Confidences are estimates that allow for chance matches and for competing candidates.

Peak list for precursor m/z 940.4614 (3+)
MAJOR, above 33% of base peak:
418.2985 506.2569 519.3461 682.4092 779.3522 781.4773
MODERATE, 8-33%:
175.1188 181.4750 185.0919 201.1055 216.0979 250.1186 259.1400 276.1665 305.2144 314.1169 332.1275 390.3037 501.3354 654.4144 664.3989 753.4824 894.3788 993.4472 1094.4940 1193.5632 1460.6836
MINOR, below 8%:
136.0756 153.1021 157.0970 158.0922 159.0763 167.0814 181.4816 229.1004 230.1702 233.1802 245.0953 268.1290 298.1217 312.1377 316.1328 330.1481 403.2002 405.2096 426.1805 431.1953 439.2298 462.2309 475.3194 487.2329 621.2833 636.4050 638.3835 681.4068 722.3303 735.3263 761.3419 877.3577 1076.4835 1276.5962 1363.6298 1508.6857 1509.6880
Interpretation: [TMTpro]-ITYVPM[Oxidation]TGGAPSMVTVDGTDTETR
Estimated probability: 95%
Calculated mass: 2818.3690 Da
Precursor error: -2.3 ppm
Explained intensity: 79%
Bonds covered: 16 of 23
Source protein: Tenascin (Tnc, Q80YX1)
Location: 1651-1674
Species: Mus musculus
Neutral mass: 2818.362 Da
Order not shown by the fragments: P5-A10, P11-M13
Fragment annotation: imm Y = 136.0756; internal PS-CO = 157.0970; y1-NH3 = 158.0922; internal TG = 159.0763; internal PS-H2O = 167.0814; y1 = 175.1188; internal PS = 185.0919; internal TGG = 216.0979; internal PM[Oxidation] = 245.0953; y2-NH3 = 259.1400; y2 = 276.1665; internal PSM-H2O = 298.1217; whole tag = 305.2144; internal PSM = 316.1328; a1 = 390.3037; y3 = 405.2096; b1 = 418.2985; b2-H2O = 501.3354; y4 = 506.2569; b2 = 519.3461; y5 = 621.2833; a3 = 654.4144; b3-H2O = 664.3989; b3 = 682.4092; y6 = 722.3303; a4 = 753.4824; y7-H2O = 761.3419; y7 = 779.3522; b4 = 781.4773; y8-NH3 = 877.3577; y8 = 894.3788; y9 = 993.4472; y10-H2O = 1076.4835; y10 = 1094.4940; y11 = 1193.5632; y14 = 1508.6857; y14 13C = 1509.6880

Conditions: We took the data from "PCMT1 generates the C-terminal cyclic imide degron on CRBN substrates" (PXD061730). Species listed for the study: Homo sapiens and Mus musculus. Urea lysis, reduction and alkylation, methanol-chloroform precipitation, Lys-C/trypsin digestion, TMTpro 16-plex labelling, high-pH reverse-phase fractionation into 20 pooled fractions, LC-MS/MS on an Orbitrap Eclipse. Conditions of this sample: run type: fraction series; material: hippocampus; tmt channels: wild type and Crbn knockout mice (4 each); fraction: 10. Proteolysis: trypsin. Precursors were fragmented using HCD; instrument: Orbitrap Eclipse.